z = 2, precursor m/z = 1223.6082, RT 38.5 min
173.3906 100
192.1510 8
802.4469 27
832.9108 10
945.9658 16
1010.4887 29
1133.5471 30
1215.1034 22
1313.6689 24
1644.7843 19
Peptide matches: {"LVVDEPERLFDSEDLGELTNR": 0.90}
Calculated mass: 2445.2023 Da | Error: -0.2 ppm | Backbone bonds with an ion: 5 of 20 | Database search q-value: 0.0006 | Source protein: NAD-specific glutamate dehydrogenase (gdhB, A0A0D8FYP6) | Taxon: Ferrimicrobium acidiphilum | Neutral mass: 2445.202 Da
Fragment matches: 802.45 [y7], 1133.55 [y10], 832.91 [y14 2+], 945.97 [y16 2+], 1010.49 [y17 2+], 1313.67 [b11], 1644.78 [b14], 1215.10 [precursor-NH3 2+]

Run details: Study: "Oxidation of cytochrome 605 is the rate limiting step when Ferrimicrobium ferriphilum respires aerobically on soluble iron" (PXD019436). Organism(s): Ferrimicrobium acidiphilum DSM 19497. Sample details: run type: fraction series; strain: DSM 19497; material: cells; fraction: basic reverse phase fraction 08. Proteolytic enzyme: trypsin. Instrument used: Orbitrap Fusion. Fragmentation used: HCD.